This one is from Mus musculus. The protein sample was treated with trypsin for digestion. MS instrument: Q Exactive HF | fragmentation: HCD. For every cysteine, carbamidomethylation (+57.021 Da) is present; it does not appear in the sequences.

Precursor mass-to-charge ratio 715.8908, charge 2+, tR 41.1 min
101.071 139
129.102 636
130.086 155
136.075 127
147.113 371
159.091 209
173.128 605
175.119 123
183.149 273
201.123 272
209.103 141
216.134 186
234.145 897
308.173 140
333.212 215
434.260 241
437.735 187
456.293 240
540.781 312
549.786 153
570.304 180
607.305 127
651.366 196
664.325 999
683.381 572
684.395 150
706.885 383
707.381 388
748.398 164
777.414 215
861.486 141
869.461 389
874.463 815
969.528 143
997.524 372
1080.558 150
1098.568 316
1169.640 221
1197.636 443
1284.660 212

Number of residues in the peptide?
Its length is 12 residues.

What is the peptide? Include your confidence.
* ERNGILWQTVSK (99%)

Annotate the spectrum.
101.071 imm Q
129.102 y1-H2O
130.086 y1-NH3
147.113 y1
159.091 imm W
216.134 y2-H2O
234.145 y2
333.212 y3
434.260 y4
540.781 b9-H2O(2+)
549.786 b9(2+)
570.304 b5
651.366 y11(2+)
683.381 b6
706.885 precursor-H2O(2+)
707.381 precursor-NH3(2+)
748.398 y6
861.486 y7
869.461 b7
969.528 a8
997.524 b8
1080.558 b9-H2O
1098.568 b9
1169.640 a10
1197.636 b10
1284.660 b11
Likely also present: SLSGQYSCTATNPIGSASSGAK/3 at m/z 715.34, with b2 201.123, y7 607.305, y8 664.325, y9 777.414, y10 874.463